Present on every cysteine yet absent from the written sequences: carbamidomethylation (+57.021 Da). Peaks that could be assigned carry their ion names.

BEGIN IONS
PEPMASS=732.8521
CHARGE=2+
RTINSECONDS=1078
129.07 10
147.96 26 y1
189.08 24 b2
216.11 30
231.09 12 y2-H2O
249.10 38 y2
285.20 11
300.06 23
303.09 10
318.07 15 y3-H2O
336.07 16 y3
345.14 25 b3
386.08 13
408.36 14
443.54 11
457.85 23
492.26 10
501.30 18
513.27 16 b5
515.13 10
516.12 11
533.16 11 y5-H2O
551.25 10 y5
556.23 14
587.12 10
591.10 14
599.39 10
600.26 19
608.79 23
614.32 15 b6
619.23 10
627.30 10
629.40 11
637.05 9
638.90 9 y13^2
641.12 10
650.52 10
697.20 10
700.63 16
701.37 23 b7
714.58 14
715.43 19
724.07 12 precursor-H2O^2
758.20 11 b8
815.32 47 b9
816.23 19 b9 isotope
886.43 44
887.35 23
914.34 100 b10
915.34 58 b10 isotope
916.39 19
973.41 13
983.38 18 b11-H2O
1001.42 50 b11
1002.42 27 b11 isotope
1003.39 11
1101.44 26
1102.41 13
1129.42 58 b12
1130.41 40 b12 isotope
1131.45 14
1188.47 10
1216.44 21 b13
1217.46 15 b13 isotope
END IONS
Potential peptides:
#1 TSRPATSGGVSQSTE (99%)
Modified residues: none
Theoretical neutral mass: 1463.6852 Da
Precursor error: +3.0 ppm
Precursor neutral mass: 1463.690 Da
Cleavage: one end was not made by the enzyme
Order taken from the database: T1-S2, P4-A5

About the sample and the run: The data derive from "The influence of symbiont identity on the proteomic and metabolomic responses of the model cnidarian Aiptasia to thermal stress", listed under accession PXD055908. The sample was obtained from Exaiptasia diaphana. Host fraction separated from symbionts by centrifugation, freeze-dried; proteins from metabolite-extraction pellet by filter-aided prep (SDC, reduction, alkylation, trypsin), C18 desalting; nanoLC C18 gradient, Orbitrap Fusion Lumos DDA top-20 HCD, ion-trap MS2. Digestion: trypsin. Run on Orbitrap Fusion Lumos, fragmented with HCD. Fragment tolerance: 0.5 m/z.